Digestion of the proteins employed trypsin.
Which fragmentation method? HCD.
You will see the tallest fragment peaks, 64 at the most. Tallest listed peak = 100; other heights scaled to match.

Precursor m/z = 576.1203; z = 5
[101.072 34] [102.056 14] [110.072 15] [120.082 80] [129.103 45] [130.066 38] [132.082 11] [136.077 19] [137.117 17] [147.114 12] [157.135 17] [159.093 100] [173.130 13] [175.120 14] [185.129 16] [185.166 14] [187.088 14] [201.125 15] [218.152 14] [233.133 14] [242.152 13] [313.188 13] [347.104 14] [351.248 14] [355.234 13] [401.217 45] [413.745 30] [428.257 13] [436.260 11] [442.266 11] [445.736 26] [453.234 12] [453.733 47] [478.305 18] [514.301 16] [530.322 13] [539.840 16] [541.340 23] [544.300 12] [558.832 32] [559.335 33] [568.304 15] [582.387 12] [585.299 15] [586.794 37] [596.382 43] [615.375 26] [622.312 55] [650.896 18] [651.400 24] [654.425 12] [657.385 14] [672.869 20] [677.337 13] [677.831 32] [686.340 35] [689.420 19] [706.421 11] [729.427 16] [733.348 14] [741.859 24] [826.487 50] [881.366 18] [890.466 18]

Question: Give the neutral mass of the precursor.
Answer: Take the m/z, subtract 1.00728, multiply what remains by 5, and you get 2875.565 Da.

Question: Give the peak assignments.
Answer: 175.12 y1 +R | 401.22 y3 +PE | 514.30 y4 +I | 729.43 y6 +SK | 826.49 y7 +P | 413.75 y7 2+ | 586.79 y10 2+ +C(+57.02)AD | 622.31 y11 2+ +A | 686.34 y12 2+ +Q | 428.26 b4 | 541.34 b5 +L | 539.84 b10 2+ | 596.38 b11 2+ +L | 689.42 b12 2+ +W | 313.19 y5-NH3 2+ | 677.34 y12-H2O 2+ | 677.83 y12-NH3 2+ | 741.86 y13-NH3 2+ | 157.14 internal LA-CO | 185.13 internal LA | 347.10 internal C(+57.02)AD | 101.07 immonium Q | 102.06 immonium E | 159.09 immonium W

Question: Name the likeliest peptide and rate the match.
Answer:
1) GKELLAQKLPLWQQAC(+57.02)ADPSKIPER (99%)

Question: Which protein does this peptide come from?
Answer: BAR/IMD domain-containing adapter protein 2 (BAIAP2, Q9UQB8), residues 215 to 239.

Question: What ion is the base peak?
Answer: Peak at m/z 159.093, assigned immonium W: the immonium ion of tryptophan.

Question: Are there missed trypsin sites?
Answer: The chain stayed uncut after K2, K8 and K21, which makes 3.